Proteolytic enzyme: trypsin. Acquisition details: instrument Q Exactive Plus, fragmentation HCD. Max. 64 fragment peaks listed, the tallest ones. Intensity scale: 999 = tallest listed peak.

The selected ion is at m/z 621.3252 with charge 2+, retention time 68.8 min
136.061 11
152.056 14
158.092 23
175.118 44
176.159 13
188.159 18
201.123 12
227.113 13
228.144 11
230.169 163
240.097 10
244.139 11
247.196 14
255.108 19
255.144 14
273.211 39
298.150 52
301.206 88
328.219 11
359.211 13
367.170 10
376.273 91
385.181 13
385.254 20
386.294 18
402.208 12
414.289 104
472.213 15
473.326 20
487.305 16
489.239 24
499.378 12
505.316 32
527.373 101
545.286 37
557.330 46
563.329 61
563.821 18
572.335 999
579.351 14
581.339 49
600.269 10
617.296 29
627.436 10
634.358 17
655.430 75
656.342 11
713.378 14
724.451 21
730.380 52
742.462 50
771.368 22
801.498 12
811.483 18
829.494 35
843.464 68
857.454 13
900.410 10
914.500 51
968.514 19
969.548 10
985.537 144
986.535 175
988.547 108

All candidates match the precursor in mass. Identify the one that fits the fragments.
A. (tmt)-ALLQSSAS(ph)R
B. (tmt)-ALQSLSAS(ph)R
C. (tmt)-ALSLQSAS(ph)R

Option: A; peptide: (tmt)-ALLQSSAS(ph)R.

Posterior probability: 0.85
Other contenders: (tmt)-ALLQSS(ph)ASR, 0.10
Interpreted peaks under the best match: 175.118 (y1); 301.206 (b1); 414.289 (b2); 527.373 (b3); 655.430 (b4); 742.462 (b5); 829.494 (b6); 158.092 (y1-NH3); 244.139 (y2-H3PO4); 402.208 (y4-H3PO4); 489.239 (y5-H3PO4); 617.296 (y6-H3PO4); 730.380 (y7-H3PO4); 843.464 (y8-H3PO4); 724.451 (b5-H2O); 811.483 (b6-H2O); 969.548 (b8-H3PO4); 273.211 (a1); 386.294 (a2); 499.378 (a3); 627.436 (a4); 801.498 (a6); 572.335 (parent-H3PO4²⁺); 230.169 (cleaved tag)